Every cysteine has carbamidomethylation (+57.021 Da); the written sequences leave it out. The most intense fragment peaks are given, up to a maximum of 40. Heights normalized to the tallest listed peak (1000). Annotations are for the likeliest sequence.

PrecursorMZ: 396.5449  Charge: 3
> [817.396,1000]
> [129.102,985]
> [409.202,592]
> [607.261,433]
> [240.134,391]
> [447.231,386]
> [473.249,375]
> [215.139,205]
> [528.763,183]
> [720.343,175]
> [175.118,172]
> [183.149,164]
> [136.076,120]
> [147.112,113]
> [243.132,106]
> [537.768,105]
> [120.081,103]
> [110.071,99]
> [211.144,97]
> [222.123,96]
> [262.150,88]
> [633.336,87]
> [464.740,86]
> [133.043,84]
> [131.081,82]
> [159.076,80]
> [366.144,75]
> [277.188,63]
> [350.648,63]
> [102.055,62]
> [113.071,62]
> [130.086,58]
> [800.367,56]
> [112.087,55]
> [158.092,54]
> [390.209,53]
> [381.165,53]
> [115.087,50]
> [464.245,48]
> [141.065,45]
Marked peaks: 102.06 (immonium E), 112.09 (immonium R-NH3), 133.04 (immonium C(cam)), 158.09 (y(1)-NH3), 175.12 (y(1)), 183.15 (int(PL-CO)), 211.14 (int(PL)), 215.14 (a(2)), 243.13 (b(2)), 262.15 (y(2)), 390.21 (y(3)), 409.20 (y(7)²⁺), 447.23 (y(4)), 464.25 (y(8)-H2O²⁺), 464.74 (y(8)-NH3²⁺), 473.25 (y(8)²⁺), 528.76 (y(9)-H2O²⁺), 537.77 (y(9)²⁺), 607.26 (y(5)), 720.34 (y(6)), 800.37 (y(7)-NH3), 817.40 (y(7))
What it could be:
1. LEKPLCGQSR - almost certain, 99%
Molecular formula: C49H86N16O16S | Calculated mass: 1186.6128 Da | Precursor mass error: +0.0 ppm | Share of listed intensity explained: 64% | Neutral mass: 1186.613 Da | Order not shown by the fragments: none

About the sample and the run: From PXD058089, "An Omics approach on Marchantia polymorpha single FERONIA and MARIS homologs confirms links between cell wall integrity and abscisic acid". Taxonomy: Marchantia polymorpha. Conditions of this sample: run type: fraction series; material: thallus with rhizoids; pooled conditions: Tak-1, Tak-2, Mpfer-1, Mpmri-1; extract: strong cation exchange fractionation; fraction: SCX fraction 8. The protease used was trypsin. Instrument: Q Exactive Plus (fragmentation by HCD).